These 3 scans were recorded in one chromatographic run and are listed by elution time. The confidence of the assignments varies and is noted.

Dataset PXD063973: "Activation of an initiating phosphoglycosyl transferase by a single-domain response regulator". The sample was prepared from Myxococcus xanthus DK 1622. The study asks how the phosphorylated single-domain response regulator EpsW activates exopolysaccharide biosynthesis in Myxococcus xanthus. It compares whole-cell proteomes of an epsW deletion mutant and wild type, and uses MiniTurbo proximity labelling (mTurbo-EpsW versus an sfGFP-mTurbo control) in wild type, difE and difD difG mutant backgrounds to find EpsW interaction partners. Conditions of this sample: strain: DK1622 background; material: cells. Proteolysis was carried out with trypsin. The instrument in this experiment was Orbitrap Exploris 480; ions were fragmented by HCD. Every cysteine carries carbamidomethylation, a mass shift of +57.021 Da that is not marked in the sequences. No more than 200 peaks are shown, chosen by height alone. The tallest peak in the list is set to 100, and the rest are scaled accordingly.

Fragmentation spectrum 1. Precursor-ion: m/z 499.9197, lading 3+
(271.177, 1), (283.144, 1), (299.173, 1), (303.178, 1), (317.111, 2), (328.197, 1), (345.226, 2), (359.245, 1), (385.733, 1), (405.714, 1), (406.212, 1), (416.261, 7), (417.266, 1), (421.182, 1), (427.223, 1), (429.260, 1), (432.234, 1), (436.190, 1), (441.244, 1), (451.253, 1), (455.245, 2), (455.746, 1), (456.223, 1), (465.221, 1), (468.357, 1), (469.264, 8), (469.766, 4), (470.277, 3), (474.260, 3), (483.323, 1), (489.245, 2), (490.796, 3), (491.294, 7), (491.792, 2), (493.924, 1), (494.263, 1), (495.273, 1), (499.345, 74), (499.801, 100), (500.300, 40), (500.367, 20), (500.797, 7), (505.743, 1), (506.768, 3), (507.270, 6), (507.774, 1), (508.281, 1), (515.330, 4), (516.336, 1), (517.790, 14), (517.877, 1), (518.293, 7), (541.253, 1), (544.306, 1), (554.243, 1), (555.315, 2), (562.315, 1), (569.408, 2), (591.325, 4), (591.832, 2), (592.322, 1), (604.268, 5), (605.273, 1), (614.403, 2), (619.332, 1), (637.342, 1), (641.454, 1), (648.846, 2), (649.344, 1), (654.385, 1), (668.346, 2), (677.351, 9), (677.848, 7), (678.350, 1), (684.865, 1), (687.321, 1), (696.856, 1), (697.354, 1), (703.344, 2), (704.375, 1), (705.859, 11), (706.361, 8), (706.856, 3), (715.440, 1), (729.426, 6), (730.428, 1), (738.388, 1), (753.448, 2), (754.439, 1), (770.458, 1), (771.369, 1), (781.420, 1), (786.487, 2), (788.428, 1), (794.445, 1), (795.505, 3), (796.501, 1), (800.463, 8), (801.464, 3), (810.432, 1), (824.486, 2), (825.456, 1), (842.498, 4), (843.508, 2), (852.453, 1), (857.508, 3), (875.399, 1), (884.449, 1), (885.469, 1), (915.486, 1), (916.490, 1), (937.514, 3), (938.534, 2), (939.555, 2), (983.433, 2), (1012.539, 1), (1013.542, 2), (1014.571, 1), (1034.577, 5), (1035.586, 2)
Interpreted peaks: 317.111 b4, 328.197 y3-NH3, 345.226 y3, 416.261 y4, 417.266 y4 M+1, 421.182 int PHAD, 469.264 y9++, 469.766 y9++ M+1, 493.924 prec-H2O+++, 494.263 prec-H2O+++ M+1, 515.330 y5, 516.336 y5 M+1, 517.790 y10++, 518.293 y10++ M+1, 591.325 y11++, 614.403 y6, 648.846 y12++, 649.344 y12++ M+1, 668.346 y13-H2O++, 677.351 y13++, 677.848 y13++ M+1, 678.350 y13++ M+2, 696.856 y14-H2O++, 697.354 y14-NH3++, 705.859 y14++, 706.361 y14++ M+1, 729.426 y7, 730.428 y7 M+1, 800.463 y8, 801.464 y8 M+1, 937.514 y9, 983.433 b10, 1034.577 y10, 1035.586 y10 M+1
ID: SGGDFPHADVVAVAR (near certain)
Error: +0.1 ppm | Share of listed intensity explained: 27% | Measured neutral mass: 1496.737 Da | Order taken from the database: V13-R15

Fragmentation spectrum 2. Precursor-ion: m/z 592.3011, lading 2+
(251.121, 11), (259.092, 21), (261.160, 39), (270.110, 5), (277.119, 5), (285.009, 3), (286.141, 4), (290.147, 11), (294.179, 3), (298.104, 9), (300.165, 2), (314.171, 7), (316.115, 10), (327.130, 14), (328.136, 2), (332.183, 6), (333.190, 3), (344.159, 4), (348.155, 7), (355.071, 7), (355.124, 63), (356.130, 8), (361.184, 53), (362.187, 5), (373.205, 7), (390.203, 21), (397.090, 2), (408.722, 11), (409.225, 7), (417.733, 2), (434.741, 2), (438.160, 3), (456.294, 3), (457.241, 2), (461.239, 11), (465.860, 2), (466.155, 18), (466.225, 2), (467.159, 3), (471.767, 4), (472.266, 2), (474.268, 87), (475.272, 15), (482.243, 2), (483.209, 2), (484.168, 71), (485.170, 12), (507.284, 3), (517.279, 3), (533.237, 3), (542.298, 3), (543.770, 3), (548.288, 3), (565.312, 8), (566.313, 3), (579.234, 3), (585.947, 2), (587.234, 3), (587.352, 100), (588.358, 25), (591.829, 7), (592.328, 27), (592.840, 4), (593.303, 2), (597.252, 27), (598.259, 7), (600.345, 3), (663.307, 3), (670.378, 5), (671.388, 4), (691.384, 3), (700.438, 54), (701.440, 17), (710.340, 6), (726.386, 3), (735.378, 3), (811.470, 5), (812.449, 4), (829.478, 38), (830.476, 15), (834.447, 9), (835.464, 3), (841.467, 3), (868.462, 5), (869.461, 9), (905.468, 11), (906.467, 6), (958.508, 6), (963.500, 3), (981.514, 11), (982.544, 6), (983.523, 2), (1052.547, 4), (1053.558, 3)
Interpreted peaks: 259.092 int EE, 290.147 y2, 294.179 y5++, 298.104 int GEE-H2O, 316.115 int GEE, 327.130 a4, 328.136 a4 M+1, 344.159 y3-NH3, 355.124 b4, 356.130 b4 M+1, 361.184 y3, 362.187 y3 M+1, 457.241 y4-NH3, 466.155 b5-H2O, 467.159 b5-H2O M+1, 474.268 y4, 475.272 y4 M+1, 484.168 b5, 485.170 b5 M+1, 579.234 b6-H2O, 587.352 y5, 588.358 y5 M+1, 597.252 b6, 598.259 b6 M+1, 700.438 y6, 701.440 y6 M+1, 710.340 b7, 811.470 y7-H2O, 812.449 y7-NH3, 829.478 y7, 830.476 y7 M+1
ID: AN(-17.03)GEELLLADR (likely)
Measured neutral mass: 1182.588 Da

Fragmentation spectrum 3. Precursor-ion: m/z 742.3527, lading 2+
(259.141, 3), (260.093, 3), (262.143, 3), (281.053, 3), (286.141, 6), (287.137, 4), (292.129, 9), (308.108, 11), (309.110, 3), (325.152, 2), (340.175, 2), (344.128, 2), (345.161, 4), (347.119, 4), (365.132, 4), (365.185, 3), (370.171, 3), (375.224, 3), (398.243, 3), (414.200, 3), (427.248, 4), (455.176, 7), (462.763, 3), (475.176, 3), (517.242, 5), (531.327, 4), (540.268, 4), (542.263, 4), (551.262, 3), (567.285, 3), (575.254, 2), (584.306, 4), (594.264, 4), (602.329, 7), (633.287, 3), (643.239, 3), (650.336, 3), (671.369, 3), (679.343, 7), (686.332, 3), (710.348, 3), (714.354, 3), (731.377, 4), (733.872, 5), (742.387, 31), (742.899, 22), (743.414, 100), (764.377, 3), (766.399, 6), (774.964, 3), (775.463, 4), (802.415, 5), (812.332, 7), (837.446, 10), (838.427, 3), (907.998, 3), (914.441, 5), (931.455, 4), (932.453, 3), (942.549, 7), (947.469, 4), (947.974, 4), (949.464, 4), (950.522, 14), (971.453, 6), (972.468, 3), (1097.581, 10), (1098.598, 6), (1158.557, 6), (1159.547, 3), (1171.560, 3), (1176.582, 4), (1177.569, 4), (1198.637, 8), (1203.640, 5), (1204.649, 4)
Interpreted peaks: 286.141 b3, 365.185 y4, 567.285 b6-NH3, 584.306 b6, 714.354 b7-NH3, 731.377 b7, 802.415 b8, 931.455 b9, 932.453 b9 M+1, 971.453 y10, 1158.557 b12-H2O
ID: VADLNAFAETSGFAA (very likely)
Error: -5.5 ppm | Share of listed intensity explained: 10% | Measured neutral mass: 1482.691 Da | Order taken from the database: V1-D3, L4-N5, T10-S11, G12-A15